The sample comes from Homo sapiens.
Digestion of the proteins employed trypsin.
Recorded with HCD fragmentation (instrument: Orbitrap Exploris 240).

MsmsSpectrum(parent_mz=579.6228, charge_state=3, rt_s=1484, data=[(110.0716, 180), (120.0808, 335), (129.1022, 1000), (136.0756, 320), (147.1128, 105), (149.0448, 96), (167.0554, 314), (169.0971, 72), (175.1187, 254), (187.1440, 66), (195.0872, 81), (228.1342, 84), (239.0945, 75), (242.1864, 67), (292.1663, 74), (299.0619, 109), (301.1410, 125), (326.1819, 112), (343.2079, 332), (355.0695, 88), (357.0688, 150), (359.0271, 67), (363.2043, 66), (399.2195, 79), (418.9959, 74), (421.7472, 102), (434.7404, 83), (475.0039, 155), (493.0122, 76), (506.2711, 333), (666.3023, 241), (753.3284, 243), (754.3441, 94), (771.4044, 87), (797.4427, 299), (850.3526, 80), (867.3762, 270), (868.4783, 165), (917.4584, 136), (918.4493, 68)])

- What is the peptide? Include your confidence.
  LKGHTSFVNSC(+57.02)YPAR - 98%

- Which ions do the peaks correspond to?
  {"y(1) +R": 175.1187, "y(3) +PA": 343.2079, "y(4) +Y": 506.2711, "y(5) +C(+57.02)": 666.3023, "y(6) +S": 753.3284, "y(7) +N": 867.3762, "b(2) +LK": 242.1864, "y(3)-17": 326.1819, "y(7)-17": 850.3526, "internal-PA": 169.0971, "internal-GH": 195.0872, "imm H": 110.0716, "imm F": 120.0808, "imm Y": 136.0756}